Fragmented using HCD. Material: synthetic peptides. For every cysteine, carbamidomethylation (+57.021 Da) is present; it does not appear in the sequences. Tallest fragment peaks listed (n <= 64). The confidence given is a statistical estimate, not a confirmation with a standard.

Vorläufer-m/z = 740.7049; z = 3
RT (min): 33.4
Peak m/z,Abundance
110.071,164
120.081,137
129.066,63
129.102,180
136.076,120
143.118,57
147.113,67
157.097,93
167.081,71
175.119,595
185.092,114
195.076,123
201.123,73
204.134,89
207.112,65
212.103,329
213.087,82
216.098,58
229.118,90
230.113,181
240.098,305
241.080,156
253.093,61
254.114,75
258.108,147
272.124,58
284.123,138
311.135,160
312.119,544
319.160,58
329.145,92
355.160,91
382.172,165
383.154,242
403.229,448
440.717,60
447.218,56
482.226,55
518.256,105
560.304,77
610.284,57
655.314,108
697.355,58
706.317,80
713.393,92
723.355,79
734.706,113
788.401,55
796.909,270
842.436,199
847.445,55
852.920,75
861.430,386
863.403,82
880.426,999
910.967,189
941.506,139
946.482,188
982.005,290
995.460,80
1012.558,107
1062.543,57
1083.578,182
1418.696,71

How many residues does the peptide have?
19 residues long.

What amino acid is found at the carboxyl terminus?
R, that is, arginine.

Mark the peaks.
175.119 is y(1)+; 403.229 is y(3)+; 518.256 is y(4)+; 655.314 is y(5)+; 880.426 is y(7)+; 440.717 is y(7)++; 995.460 is y(8)+; 796.909 is y(13)++; 861.430 is y(14)++; 910.967 is y(15)++; 946.482 is y(16)++; 982.005 is y(17)++; 258.108 is b(2)+; 329.145 is b(3)+; 863.403 is y(7)-NH3+; 788.401 is y(13)-NH3++; 852.920 is y(14)-NH3++; 240.098 is b(2)-H2O+; 241.080 is b(2)-NH3+; 311.135 is b(3)-H2O+; 312.119 is b(3)-NH3+; 382.172 is b(4)-H2O+; 383.154 is b(4)-NH3+; 482.226 is b(5)-NH3+; 610.284 is b(6)-H2O+; 230.113 is a(2)+; 734.706 is p-H2O+++; 185.092 is DP-CO internal; 201.123 is LS internal; 213.087 is DP internal; 216.098 is SQ internal; 229.118 is VE internal; 253.093 is HD internal; 254.114 is EAA-H2O internal; 272.124 is EAA internal; 706.317 is PQHDLD internal; 110.071 is imm(H)

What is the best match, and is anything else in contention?
QEAAVELSQLRDPQHDLDR
Assignment confidence: very high

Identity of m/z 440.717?
Ion y(7)++ is the peak at m/z 440.717: the last 7 residues (PQHDLDR), charge 2+.

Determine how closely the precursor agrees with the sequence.
Calculated m/z 740.7050 implies an error of -0.1 ppm.

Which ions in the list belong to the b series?
b2 and b3.